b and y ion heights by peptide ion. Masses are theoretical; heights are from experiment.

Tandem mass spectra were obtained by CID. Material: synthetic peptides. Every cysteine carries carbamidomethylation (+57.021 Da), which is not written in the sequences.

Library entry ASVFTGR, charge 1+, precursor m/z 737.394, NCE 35
232.140 22 y2
258.145 38 b3
333.188 78 y3
405.213 59 b4
480.257 97 y4
506.261 66 b5
563.282 25 b6
579.325 100 y5
666.357 38 y6

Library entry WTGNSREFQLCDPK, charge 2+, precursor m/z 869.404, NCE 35
244.166 4 y2
519.223 2 y4
632.307 2 y5
702.332 2 b6
725.841 2 y12++
747.825 3 b12++
760.366 2 y6
776.365 2 y13++
831.374 1 b7
907.434 1 y7
978.443 2 b8
1036.477 1 y8
1106.501 3 b9
1219.585 3 b10
1379.616 3 b11
1494.643 100 b12

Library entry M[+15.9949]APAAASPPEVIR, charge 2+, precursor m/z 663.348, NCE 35
219.080 2 b2
288.203 1 y2
387.271 5 y3
458.207 11 b5
529.244 20 b6
554.311 100 y11++
613.367 2 y5
616.276 23 b7
710.420 44 y6
797.452 32 y7
868.489 22 y8
939.424 10 b10
1010.563 2 y10
1038.492 2 b11
1107.616 16 y11
1151.577 2 b12

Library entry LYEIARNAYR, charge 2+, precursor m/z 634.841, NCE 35
277.155 46 b2
338.182 17 y2
373.713 2 b6++
375.704 7 y6++
406.197 48 b3
409.219 17 y3
432.246 95 y7++
496.767 10 y8++
519.281 6 b4
523.262 44 y4
547.785 15 b9++
578.299 36 y9++
590.318 33 b5
679.363 1 y5
746.420 25 b6
750.401 16 y6
860.462 22 b7
863.485 9 y7
931.500 35 b8
992.527 16 y8
1094.563 100 b9

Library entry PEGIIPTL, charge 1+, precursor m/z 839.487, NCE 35
284.124 15 b3
330.202 12 y3
397.208 42 b4
443.286 11 y4
510.292 100 b5
607.345 4 b6
708.393 8 b7

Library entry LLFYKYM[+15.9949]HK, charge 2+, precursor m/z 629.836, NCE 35
227.175 14 b2
284.172 3 y2
374.244 14 b3
431.207 6 y3
443.218 5 y6++
488.254 1 b7++
516.752 100 y7++
537.307 9 b4
556.784 9 b8++
573.294 24 y8++
594.270 33 y4
665.402 4 b5
722.365 21 y5
828.465 6 b6
885.429 33 y6
975.501 8 b7
1032.497 26 y7
1112.560 16 b8
1145.581 1 y8

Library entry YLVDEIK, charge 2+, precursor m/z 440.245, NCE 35
147.113 26 y1
260.197 12 y2
277.155 14 b2
376.223 100 b3
389.239 3 y3
504.266 7 y4
603.335 46 y5
620.293 20 b5
716.419 13 y6
733.377 36 b6

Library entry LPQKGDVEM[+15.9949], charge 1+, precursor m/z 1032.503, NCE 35
339.203 2 b3
394.164 1 y3
467.298 18 b4
509.191 1 y4
524.319 6 b5
566.213 2 y5
639.346 33 b6
694.308 32 y6
738.414 84 b7
822.366 11 y7
867.457 100 b8
919.419 15 y8

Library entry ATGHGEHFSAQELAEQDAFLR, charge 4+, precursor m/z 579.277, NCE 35
175.119 2 y1
288.203 9 y2
311.171 2 y5++
375.201 13 y6++
418.183 6 b12+++
435.271 25 y3
439.722 11 y7++
455.878 25 b13+++
475.241 8 y8++
479.557 62 b14+++
498.220 2 b10++
506.309 26 y4
522.571 58 b15+++
531.783 2 y9++
553.237 2 b6
562.249 12 b11++
565.257 25 b16+++
603.599 40 b17+++
621.336 42 y5
626.771 53 b12++
627.278 46 b18+++
660.333 2 y11++
676.301 11 b19+++
683.313 84 b13++
690.295 1 b7
713.996 21 b20+++
714.672 5 y19+++
718.831 100 b14++
739.368 2 y13++
748.354 2 y20+++
749.394 28 y6
783.353 42 b15++
812.902 2 y14++
847.382 4 b16++
878.437 15 y7
904.895 8 b17++
940.414 8 b18++
949.474 7 y8
1013.948 7 b19++

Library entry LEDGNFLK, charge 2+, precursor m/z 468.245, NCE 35
147.113 1 y1
243.134 35 b2
260.197 1 y2
347.182 2 y6++
358.161 4 b3
407.265 1 y3
411.703 3 y7++
578.330 8 y5
676.294 1 b6
693.357 100 y6
789.378 1 b7
822.399 11 y7